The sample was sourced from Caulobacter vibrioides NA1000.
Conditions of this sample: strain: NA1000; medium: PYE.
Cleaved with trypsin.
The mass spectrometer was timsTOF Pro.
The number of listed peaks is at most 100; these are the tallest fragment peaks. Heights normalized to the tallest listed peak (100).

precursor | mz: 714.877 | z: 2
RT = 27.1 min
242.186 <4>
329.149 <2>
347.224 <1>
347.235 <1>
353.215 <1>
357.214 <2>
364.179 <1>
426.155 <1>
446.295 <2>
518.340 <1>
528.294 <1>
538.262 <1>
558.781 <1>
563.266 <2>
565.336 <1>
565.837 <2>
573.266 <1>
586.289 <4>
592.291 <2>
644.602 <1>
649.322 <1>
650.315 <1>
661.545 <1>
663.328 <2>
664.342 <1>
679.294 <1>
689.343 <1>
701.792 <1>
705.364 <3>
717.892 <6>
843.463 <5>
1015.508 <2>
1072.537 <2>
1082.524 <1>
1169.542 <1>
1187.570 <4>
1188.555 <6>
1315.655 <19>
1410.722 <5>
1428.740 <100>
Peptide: LKN[Deamidated]GGDYYAVSLK - 0.99
Theoretical neutral mass: 1427.7296 Da
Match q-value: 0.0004
Species: Caulobacter vibrioides
Measured neutral mass: 1427.739 Da
Order not fixed by the main ion series: G5-D6, Y7-A9, L12-K13
Annotated peaks:
y3 +SLK: 347.224
y4 +V: 446.295
y7 +YYA: 843.463
y9 +GD: 1015.508
y10 +G: 1072.537
y11 +N[Deamidated]: 1187.570
y12 +K: 1315.655
b2 +LK: 242.186
b3 +N[Deamidated]: 357.214
b6 +GGD: 586.289
b10: 1082.524
b11 +S: 1169.542
y12-H2O^2: 649.322
precursor: 1428.740